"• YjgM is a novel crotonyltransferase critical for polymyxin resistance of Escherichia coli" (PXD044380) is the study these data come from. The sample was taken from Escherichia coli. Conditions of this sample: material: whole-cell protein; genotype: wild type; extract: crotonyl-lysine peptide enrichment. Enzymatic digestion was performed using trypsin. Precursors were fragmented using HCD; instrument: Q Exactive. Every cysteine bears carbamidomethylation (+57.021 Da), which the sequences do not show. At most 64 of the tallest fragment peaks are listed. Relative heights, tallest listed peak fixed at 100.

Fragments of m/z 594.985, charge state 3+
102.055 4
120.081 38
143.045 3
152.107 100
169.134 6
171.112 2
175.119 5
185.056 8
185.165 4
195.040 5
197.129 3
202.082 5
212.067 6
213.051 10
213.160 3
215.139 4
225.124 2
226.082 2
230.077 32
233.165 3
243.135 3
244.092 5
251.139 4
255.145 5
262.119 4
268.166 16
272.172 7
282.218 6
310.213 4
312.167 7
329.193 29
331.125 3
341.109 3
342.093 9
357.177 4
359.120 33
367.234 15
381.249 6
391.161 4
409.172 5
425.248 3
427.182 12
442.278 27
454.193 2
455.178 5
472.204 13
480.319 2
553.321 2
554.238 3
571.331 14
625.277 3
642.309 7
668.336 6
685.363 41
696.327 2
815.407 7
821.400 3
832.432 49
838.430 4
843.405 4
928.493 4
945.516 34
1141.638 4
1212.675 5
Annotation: y1 +R = 175.119, y2 +P = 272.172, y3 +G = 329.193, y4 +L = 442.278, y6 +NE = 685.363, y7 +F = 832.432, y8 +L = 945.516, y9 +K(cr) = 1141.638, y10 +A = 1212.675, b2 +DN = 230.077, b3 +E = 359.120, b4 +I = 472.204, b6 +VA = 642.309, b7 +K(cr) = 838.430, y2-NH3 = 255.145, y3-NH3 = 312.167, y4-NH3 = 425.248, y6-NH3 = 668.336, y7-NH3 = 815.407, y8-NH3 = 928.493, b2-H2O = 212.067, b2-NH3 = 213.051, b3-H2O = 341.109, b3-NH3 = 342.093, b4-H2O = 454.193, b4-NH3 = 455.178, b6-NH3 = 625.277, b7-NH3 = 821.400, a2 = 202.082, a3 = 331.125, int(VA) = 171.112, int(IV-CO) = 185.165, int(IV) = 213.160, int(EI-CO) = 215.139, int(EI-H2O) = 225.124, int(NE-H2O) = 226.082, int(EI) = 243.135, int(NE) = 244.092, int(FN) = 262.119, int(AK(cr)) = 268.166, int(K(cr)L-CO) = 282.218, int(K(cr)L) = 310.213, int(NEI) = 357.177, int(VAK(cr)) = 367.234, int(AK(cr)L) = 381.249, int(FNE) = 391.161, int(IVAK(cr)) = 480.319, imm. E = 102.055, imm. F = 120.081
Best hit: DNEIVAK(cr)LFNELGPR
Confidence in the match: 0.99
Not ruled out: none
PTMs: crotonylation on K7
Formula: C80H127N21O25
Calculated monoisotopic mass: 1781.9312 Da
Share of listed intensity explained: 74%
Bond coverage: 12 of 14
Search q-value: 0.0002
Organism: Escherichia coli
Order taken from the database: D1-N2, N10-E11